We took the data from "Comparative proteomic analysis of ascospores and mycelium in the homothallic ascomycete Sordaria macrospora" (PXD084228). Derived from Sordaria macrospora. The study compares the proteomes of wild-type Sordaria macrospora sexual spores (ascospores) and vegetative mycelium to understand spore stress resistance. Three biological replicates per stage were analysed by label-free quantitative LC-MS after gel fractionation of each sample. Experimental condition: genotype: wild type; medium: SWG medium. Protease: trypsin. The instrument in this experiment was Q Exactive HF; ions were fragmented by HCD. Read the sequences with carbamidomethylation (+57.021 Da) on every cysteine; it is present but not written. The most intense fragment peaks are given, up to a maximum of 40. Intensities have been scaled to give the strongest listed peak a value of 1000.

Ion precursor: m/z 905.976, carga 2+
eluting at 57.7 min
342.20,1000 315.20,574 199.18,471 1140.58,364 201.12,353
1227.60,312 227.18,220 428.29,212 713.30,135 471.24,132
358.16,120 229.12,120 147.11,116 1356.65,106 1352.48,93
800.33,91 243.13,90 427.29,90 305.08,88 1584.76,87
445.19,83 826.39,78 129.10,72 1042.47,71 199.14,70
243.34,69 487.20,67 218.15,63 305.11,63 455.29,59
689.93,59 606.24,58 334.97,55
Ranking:
  IIDIESPEDLEEIPAK 0.99
Molecular formula: C80H131N17O30; Calculated monoisotopic mass: 1809.9248 Da; Intensity explained: 83%; Backbone bonds with an ion: 9 of 15; Source protein: ADF-H domain-containing protein (SMACR_09273, A0A8S8ZI40); Organism: Sordaria macrospora; Order not shown by the fragments: P7-E12
Marked peaks: y1-H2O (129.10) | y1 (147.11) | a2 (199.18) | y2-NH3 (201.12) | y2 (218.15) | b2 (227.18) | ID internal (229.12) | IE internal (243.13) | y3 (315.20) | b3 (342.20) | DIE internal (358.16) | a4 (427.29) | y4 (428.29) | b4 (455.29) | IDIE internal (471.24) | PEDLEE internal (713.30) | y10 (1140.58) | y11 (1227.60) | y12 (1356.65) | y14 (1584.76)